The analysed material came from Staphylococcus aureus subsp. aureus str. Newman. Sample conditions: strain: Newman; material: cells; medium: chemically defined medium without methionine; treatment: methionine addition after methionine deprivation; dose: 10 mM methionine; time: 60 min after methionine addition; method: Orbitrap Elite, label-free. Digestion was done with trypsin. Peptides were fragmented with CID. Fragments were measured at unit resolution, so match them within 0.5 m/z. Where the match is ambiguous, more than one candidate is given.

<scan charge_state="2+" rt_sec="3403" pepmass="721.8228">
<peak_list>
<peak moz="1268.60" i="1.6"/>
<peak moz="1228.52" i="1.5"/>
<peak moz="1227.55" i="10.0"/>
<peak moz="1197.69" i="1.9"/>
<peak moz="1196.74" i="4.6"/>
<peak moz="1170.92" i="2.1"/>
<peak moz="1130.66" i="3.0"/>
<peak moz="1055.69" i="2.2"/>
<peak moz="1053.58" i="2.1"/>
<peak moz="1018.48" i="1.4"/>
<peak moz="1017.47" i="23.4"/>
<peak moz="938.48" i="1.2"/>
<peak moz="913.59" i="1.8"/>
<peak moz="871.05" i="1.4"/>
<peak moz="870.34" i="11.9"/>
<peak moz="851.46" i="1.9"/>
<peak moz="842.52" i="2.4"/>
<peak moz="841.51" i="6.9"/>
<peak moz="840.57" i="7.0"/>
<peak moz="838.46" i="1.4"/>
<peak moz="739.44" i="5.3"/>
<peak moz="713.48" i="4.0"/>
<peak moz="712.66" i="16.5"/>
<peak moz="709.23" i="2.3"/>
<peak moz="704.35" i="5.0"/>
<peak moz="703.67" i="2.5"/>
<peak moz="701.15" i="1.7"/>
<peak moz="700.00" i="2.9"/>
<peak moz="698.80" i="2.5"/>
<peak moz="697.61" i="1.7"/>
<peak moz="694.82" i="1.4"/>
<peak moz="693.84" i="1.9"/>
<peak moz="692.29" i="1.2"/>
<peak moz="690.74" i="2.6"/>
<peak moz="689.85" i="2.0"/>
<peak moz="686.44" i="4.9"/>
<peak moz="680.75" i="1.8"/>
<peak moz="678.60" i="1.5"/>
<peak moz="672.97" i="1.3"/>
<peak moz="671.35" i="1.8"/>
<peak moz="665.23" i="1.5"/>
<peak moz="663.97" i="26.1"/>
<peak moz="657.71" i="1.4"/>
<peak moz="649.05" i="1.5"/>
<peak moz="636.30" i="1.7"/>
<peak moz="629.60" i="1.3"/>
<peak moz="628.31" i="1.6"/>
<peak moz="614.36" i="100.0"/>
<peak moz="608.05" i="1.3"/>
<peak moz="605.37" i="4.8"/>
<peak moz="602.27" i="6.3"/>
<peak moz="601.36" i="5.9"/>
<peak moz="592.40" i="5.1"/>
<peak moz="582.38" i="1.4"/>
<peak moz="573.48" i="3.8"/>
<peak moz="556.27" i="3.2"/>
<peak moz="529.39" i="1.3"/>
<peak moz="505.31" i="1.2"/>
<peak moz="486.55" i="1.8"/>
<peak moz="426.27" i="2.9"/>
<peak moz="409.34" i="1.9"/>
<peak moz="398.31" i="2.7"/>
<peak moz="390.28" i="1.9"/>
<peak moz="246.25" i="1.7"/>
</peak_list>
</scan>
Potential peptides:
* TNPIFMM[Oxidation]SDSGAR (99%)
Modified residues: oxidation on M7
Elemental formula: C59H95N17O21S2
Monoisotopic mass: 1441.6330 Da
Precursor mass error: -1.3 ppm
Matched intensity: 64%
Backbone bonds with an ion: 10 of 12
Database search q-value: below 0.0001
Measured neutral mass: 1441.631 Da
Order not fixed by the main ion series: T1-N2, S10-G11
Fragment ions: y2 (246.25) | y4 (390.28) | a4 (398.31) | b4 (426.27) | y5 (505.31) | b5-NH3 (556.27) | b5 (573.48) | y6 (592.40) | y11-H2O++ (605.37) | y11++ (614.36) | b6-H2O (686.44) | b6 (704.35) | prec-H2O++ (712.66) | y7 (739.44) | b7 (851.46) | y8 (870.34) | b8 (938.48) | y9 (1017.47) | y9 M+1 (1018.48) | b9 (1053.58) | y10 (1130.66) | y11 (1227.55) | y11 M+1 (1228.52) | b12 (1268.60)